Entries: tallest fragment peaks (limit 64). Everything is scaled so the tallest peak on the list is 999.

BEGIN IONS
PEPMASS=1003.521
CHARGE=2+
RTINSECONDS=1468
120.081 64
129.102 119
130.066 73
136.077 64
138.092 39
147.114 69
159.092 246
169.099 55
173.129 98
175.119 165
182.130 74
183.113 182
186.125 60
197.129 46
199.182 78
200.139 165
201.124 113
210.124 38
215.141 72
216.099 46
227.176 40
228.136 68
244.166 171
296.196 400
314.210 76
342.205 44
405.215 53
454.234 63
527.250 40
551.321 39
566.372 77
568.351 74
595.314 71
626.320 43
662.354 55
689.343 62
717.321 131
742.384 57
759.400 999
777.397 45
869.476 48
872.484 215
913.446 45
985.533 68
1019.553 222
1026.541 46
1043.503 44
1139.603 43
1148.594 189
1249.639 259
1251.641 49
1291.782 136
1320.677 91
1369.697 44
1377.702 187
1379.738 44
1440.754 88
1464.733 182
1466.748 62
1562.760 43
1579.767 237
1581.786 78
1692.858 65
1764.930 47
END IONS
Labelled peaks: y(7) at 759.400 | b(3)-H2O at 296.196 | y(11) at 1249.639 | y(15) at 1579.767 | y(9) at 1019.553 | y(8) at 872.484 | y(10) at 1148.594 | y(13) at 1377.702 | b(2)-H2O at 183.113 | y(14) at 1464.733 | y(1) at 175.119 | b(2) at 201.124 | a(2) at 173.129 | y(12) at 1320.677 | II-CO internal at 199.182 | b(3) at 314.210 | TI internal at 215.141 | y(16) at 1692.858 | immonium F at 120.081 | y(7)-NH3 at 742.384 | y(6) at 662.354 | y(3) at 405.215 | SGA internal at 216.099 | TI-H2O internal at 197.129 | IID internal at 342.205 | II internal at 227.176
Rank 1: VTIIDSGATEFLPGSLTER, probability 99%
Modified residues: none
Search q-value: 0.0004
Measured neutral mass: 2005.027 Da
Order not fixed by the main ion series: V1-T2, G14-L16, T17-E18

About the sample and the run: Digestion enzyme: trypsin. Run on Q Exactive HF, fragmented with HCD.